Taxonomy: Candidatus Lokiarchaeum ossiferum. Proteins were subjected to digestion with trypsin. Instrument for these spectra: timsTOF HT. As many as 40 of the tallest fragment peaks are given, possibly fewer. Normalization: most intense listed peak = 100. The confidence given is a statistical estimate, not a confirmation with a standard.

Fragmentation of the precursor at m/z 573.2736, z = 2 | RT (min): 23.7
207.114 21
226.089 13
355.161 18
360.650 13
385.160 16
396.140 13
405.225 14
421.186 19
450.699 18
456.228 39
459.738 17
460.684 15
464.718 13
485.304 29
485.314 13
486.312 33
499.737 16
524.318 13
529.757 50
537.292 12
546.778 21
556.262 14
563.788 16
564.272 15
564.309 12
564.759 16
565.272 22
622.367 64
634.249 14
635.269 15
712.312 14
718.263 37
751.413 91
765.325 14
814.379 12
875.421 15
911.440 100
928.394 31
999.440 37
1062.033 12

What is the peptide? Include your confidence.
  SFC(cam)EHGPLAK (prob. 99%)

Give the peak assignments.
207.114: a2 | 405.225: int(HGPL) | 421.186: int(EHGP) | 456.228: y8^2 | 485.304: y5 | 529.757: y9^2 | 564.272: parent-H2O^2 | 564.759: parent-NH3^2 | 622.367: y6 | 718.263: b6 | 751.413: y7 | 911.440: y8 | 928.394: b8 | 999.440: b9

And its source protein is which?
Elongation factor 2 (NEF87_001175, A0ABY6HN09), residues 580 to 589.